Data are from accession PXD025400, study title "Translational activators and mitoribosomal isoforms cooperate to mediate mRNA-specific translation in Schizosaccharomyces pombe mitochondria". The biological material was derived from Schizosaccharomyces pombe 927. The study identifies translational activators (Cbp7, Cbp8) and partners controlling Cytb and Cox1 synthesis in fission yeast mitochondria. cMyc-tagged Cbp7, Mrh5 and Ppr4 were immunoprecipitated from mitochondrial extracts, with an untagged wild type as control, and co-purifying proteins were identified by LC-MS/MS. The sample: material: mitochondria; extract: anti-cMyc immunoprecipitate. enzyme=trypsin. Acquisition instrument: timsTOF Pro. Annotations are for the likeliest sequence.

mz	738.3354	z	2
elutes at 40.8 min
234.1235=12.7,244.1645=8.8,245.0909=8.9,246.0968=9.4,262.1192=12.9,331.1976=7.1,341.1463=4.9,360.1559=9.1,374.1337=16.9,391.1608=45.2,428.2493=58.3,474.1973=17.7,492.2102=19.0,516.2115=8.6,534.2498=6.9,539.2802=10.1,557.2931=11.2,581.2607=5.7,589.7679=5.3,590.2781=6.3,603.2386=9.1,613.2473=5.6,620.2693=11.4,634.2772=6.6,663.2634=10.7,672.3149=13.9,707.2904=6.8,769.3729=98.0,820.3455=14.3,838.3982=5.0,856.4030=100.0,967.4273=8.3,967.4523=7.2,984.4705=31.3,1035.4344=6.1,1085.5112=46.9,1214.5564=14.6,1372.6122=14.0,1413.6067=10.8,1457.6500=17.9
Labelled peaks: y2 (244.1645) | y3 (331.1976) | y4 (428.2493) | y5 (557.2931) | y6 (672.3149) | y7 (769.3729) | y8 (856.4030) | y9 (984.4705) | y10 (1085.5112) | y11 (1214.5564) | b2 (262.1192) | b3 (391.1608) | b4 (492.2102) | b5 (620.2693) | b6 (707.2904) | y5-H2O (539.2802) | y8-H2O (838.3982) | y9-NH3 (967.4273) | y10-H2O 2+ (534.2498) | b2-NH3 (245.0909) | b3-NH3 (374.1337) | b4-H2O (474.1973) | b5-NH3 (603.2386) | a2 (234.1235)
Sequence: NFETQSPDEPSPK
Estimated confidence: 99%
Modifications: none
Matched intensity: 80%
Bond coverage: 10 of 12
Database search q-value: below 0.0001
Protein match: Cytochrome b-c1 complex subunit 6 (qcr6, O42932)
Residues: 39-51